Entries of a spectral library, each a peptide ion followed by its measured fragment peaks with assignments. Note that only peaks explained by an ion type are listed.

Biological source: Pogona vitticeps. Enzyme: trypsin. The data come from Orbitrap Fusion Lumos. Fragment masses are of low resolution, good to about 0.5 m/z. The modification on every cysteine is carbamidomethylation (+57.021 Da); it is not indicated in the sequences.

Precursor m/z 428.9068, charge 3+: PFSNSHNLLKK
217.36(55) a2
245.29(15) b2
257.35(9) y2-H2O
275.41(24) y2
335.97(17) b6^2+
376.98(13) y6^2+
388.47(13) y3
393.06(71) b7^2+
411.49(8) y7-H2O^2+
420.38(16) y7^2+
449.32(22) b8^2+
477.45(18) y8^2+
483.43(9) y4-H2O
501.49(13) y4
515.30(8) b5-H2O
521.15(89) y9^2+
533.38(10) b5
594.62(100) y10^2+
598.48(8) y5-NH3
615.54(33) y5
670.33(11) b6
752.55(17) y6
784.35(15) b7
839.53(22) y7
897.43(20) b8
953.57(15) y8
1010.51(10) b9
ID confidence: 0.99

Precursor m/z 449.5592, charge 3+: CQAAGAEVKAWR
175.25(12) y1
181.16(7) y2^2+
271.18(8) b6-H2O^2+ or b2-H2O
289.17(20) b2
343.15(8) b3-NH3 or y2-H2O
360.22(12) b3
361.24(19) y2
394.53(10) b8^2+ or y6^2+
430.22(16) y7^2+
432.32(66) y3
443.92(34) p-H2O^3+
458.97(72) y8^2+
494.36(72) y9^2+
530.00(100) y10^2+
541.31(7) b6-H2O
559.31(7) b6
560.36(71) y4
659.41(45) y5
660.31(9) y5 M+1
670.30(9) b7-H2O
788.46(34) y6
859.52(10) y7
916.49(35) y8
987.53(13) y9
ID confidence: 0.99

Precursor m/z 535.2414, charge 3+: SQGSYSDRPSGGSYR
175.19(3) y1
216.21(7) b2
440.37(10) y8^2+
482.48(2) y4
541.44(11) y10^2+
622.82(6) y11^2+
666.55(14) y12^2+
695.09(100) y13^2+
723.40(8) y7
724.53(2) y7 M+1
ID confidence: 0.99